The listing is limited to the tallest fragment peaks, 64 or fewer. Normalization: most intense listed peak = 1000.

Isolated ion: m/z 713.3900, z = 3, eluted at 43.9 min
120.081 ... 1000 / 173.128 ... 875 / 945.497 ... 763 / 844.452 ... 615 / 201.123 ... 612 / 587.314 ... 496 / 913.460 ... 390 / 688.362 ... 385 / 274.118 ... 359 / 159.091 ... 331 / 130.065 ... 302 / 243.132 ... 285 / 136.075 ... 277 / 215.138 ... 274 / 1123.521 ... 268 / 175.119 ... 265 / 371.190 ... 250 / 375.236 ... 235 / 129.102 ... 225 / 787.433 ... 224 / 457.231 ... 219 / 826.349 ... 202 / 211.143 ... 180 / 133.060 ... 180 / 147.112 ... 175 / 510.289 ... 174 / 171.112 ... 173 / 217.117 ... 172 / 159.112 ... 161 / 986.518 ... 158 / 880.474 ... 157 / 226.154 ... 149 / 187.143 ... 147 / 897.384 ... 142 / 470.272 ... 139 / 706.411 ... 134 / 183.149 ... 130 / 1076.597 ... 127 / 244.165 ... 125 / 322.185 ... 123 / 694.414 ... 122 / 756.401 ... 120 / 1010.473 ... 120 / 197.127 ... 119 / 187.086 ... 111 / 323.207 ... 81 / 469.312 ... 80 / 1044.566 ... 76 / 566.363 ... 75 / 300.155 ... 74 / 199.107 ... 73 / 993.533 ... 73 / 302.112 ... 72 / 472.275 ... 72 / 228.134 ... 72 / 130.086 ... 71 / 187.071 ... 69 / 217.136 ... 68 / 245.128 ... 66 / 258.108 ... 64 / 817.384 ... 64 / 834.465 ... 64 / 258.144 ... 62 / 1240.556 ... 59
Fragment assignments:
945.497: y9
844.452: y8
587.314: y5
688.362: y6
243.132: b2
215.138: a2
175.119: y1
371.190: b3
375.236: y3
787.433: y7
510.289: int PLLGE
880.474: b8
1076.597: b10-H2O
694.414: b6
1044.566: y10
300.155: int LGE
258.144: int VTG
Proposed peptides: {"LEQPLLGELTVTGVTPDSLR": "90%"}
PTMs: none | Elemental formula: C94H160N24O32 | Mass error: -7.0 ppm | Explained intensity: 34%

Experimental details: The analysed material came from Homo sapiens. The sample: material: urine; clinical group: healthy; extract: protein fraction (ultrafiltration retentate, digested); fraction: fraction 3-5; method: LC-MS/MS, Q Exactive. Spectra were acquired by HCD fragmentation.